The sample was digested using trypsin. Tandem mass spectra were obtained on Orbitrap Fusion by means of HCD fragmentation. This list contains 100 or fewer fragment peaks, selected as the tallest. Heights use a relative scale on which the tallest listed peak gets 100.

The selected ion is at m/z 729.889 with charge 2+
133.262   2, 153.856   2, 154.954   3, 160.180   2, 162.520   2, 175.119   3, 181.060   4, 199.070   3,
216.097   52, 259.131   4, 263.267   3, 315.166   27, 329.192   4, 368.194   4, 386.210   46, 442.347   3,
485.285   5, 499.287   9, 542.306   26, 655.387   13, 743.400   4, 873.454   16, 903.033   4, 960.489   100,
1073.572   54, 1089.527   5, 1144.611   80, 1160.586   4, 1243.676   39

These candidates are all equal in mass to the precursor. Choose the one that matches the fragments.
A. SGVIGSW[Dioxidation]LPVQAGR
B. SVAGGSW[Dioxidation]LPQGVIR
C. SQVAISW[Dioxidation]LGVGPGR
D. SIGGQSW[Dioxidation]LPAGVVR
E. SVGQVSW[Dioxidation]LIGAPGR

Option C, SQVAISW[Dioxidation]LGVGPGR.

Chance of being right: 0.90
Interpreted peaks: {"175.119": "y1", "329.192": "y3", "485.285": "y5", "542.306": "y6", "655.387": "y7", "873.454": "y8", "960.489": "y9", "1144.611": "y11", "1243.676": "y12", "216.097": "b2", "315.166": "b3", "499.287": "b5", "199.070": "b2-17", "368.194": "b4-18"}